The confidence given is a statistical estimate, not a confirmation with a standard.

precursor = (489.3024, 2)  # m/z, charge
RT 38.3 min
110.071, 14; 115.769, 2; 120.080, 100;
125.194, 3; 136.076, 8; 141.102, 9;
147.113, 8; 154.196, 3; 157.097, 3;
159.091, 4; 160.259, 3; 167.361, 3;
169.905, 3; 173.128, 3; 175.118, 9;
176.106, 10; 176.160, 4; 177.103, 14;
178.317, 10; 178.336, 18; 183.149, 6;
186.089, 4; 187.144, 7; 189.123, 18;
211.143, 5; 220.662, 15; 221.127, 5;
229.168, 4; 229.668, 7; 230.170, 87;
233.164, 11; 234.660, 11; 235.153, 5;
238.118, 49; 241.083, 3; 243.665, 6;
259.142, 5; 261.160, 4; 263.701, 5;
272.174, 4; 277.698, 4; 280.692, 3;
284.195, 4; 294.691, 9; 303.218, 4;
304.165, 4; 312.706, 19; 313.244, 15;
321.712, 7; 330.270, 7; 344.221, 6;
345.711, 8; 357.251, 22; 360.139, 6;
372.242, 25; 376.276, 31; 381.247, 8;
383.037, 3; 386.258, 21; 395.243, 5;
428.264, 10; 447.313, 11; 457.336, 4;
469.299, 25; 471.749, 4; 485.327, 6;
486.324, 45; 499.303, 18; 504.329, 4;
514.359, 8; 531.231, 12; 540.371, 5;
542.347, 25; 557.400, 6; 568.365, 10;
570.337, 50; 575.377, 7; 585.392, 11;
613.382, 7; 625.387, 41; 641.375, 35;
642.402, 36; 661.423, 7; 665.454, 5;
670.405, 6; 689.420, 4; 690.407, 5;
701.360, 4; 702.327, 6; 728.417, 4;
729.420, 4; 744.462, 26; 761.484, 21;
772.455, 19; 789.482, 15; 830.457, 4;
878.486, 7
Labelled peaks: 189.123 = y2 | 486.324 = b2 | 585.392 = b3 | 321.712 = b4^2+ | 789.482 = b5 | 395.243 = b5^2+ | 469.299 = b2-NH3 | 568.365 = b3-NH3 | 625.387 = b4-NH3 | 312.706 = b4-H2O^2+ | 772.455 = b5-NH3 | 557.400 = a3 | 761.484 = a5 | 304.165 = int. VGF | 661.423 = int. K[TMT6plex]VGF | 120.080 = F immonium | 230.170 = cleaved tag
Suggested sequence: QK[TMT6plex]VGFLG - likely, 75%
Measured neutral mass: 976.590 Da

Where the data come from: The biological material was derived from Homo sapiens. Proteolysis: trypsin. Instrument: Orbitrap Fusion Lumos, HCD.